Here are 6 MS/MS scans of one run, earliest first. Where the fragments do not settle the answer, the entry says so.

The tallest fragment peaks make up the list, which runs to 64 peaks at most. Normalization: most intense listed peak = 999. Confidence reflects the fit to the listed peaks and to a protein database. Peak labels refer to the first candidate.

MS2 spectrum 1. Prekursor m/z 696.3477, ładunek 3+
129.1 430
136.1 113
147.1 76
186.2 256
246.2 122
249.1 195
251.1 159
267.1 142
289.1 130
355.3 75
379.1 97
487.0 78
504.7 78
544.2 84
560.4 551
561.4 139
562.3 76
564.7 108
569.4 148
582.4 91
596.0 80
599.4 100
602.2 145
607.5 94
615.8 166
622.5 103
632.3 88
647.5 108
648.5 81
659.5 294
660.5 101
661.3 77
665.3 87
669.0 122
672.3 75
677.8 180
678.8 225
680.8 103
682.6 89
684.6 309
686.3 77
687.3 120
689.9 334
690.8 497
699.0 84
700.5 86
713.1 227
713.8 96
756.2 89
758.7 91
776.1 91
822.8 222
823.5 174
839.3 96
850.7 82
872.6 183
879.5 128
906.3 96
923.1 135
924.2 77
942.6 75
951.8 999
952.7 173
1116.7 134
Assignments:
| m/z | ion |
|---|---|
| 147.1 | y1 +K |
| 872.6 | y7 |
| 1116.7 | y9 +DE |
| 879.5 | y16^2 |
| 923.1 | y17^2 +S |
| 951.8 | y18^2 +G |
| 186.2 | b2 +GK |
| 544.2 | b12^2 |
| 850.7 | b17^2 |
| 129.1 | y1-H2O |
| 942.6 | y18-H2O^2 |
| 569.4 | b7-H2O |
| 690.8 | parent-H2O^3 |
Hits:
* GKGSLGSQGAKDEPEEELQK, fairly high, 95%
Precursor mass error: +1.6 ppm

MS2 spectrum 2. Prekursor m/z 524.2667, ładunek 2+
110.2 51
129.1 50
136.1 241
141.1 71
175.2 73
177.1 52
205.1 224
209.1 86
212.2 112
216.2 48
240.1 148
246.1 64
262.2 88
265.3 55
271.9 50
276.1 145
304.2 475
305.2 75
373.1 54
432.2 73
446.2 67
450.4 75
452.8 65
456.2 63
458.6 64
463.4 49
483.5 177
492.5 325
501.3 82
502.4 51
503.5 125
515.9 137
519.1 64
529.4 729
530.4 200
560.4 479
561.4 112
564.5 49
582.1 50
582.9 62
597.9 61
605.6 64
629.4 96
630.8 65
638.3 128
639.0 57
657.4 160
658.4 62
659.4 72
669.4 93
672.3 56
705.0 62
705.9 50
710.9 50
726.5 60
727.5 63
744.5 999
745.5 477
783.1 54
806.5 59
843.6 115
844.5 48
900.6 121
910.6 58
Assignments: none
Hits: no reliable match

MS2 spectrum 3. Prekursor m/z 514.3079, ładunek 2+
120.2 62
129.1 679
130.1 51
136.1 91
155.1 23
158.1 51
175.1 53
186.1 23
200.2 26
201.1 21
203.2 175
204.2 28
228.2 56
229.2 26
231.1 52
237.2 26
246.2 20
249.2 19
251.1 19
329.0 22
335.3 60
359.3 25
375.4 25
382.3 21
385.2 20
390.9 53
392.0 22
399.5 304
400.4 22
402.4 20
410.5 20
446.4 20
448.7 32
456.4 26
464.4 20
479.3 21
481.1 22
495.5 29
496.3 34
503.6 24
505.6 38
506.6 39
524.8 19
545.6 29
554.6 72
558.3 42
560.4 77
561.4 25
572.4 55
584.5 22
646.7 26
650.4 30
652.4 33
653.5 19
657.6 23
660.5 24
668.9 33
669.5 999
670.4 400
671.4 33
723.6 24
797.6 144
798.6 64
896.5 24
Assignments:
| m/z | ion |
|---|---|
| 175.1 | y1 +R |
| 402.4 | y3 +NL |
| 572.4 | y5 +GI |
| 669.5 | y6 +P |
| 797.6 | y7 +K |
| 399.5 | y7^2 |
| 896.5 | y8 +V |
| 231.1 | b2 +MV |
| 359.3 | b3 +K |
| 456.4 | b4 +P |
| 158.1 | y1-NH3 |
| 652.4 | y6-NH3 |
| 496.3 | b5-NH3 |
| 203.2 | a2 |
| 670.4 | y6 M+1 |
| 798.6 | y7 M+1 |
Hits:
* MVKPGINLR, fairly high, 85%
* other, very low, 15%
Precursor mass error: +0.4 ppm

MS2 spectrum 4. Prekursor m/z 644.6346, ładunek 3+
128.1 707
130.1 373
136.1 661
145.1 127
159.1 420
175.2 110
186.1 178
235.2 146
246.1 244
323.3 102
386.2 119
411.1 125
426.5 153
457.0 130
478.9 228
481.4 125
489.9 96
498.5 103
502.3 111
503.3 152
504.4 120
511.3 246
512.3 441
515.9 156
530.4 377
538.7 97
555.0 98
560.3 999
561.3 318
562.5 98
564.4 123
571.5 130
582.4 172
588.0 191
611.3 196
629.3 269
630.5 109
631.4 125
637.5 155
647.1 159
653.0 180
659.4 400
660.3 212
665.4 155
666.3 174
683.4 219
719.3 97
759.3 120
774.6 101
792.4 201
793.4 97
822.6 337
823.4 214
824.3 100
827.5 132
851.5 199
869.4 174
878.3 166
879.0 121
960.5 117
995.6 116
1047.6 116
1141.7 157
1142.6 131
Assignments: none
Hits: unknown

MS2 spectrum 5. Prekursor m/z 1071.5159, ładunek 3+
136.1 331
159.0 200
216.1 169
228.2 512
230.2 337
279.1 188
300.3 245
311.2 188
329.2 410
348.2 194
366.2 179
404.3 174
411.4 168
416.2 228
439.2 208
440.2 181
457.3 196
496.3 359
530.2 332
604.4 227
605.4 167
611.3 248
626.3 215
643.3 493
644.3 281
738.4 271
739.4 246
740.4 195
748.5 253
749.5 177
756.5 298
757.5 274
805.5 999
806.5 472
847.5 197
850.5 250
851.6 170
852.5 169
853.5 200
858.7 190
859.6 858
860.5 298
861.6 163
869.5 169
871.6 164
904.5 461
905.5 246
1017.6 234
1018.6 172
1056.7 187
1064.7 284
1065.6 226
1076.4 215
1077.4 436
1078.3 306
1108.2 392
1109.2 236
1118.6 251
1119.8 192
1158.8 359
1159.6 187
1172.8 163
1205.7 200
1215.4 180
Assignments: none
Hits: unassigned

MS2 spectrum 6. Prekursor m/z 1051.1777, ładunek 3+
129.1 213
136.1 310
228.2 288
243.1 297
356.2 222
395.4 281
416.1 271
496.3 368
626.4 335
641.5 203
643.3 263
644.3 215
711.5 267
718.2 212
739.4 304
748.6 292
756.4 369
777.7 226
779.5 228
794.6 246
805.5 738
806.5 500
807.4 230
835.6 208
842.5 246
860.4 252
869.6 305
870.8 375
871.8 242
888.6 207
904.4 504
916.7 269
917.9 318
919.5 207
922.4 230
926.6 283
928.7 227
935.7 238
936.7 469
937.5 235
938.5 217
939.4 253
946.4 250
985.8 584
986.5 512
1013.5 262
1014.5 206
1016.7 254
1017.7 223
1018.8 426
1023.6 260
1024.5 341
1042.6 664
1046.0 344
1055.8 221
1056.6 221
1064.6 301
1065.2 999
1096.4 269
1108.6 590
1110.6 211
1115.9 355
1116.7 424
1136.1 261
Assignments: none
Hits: unknown

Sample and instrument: Peptides were produced with trypsin as the protease. Fragment spectra were generated by HCD and measured on Orbitrap Fusion. Fragments were measured at unit resolution, so match them within 0.5 m/z.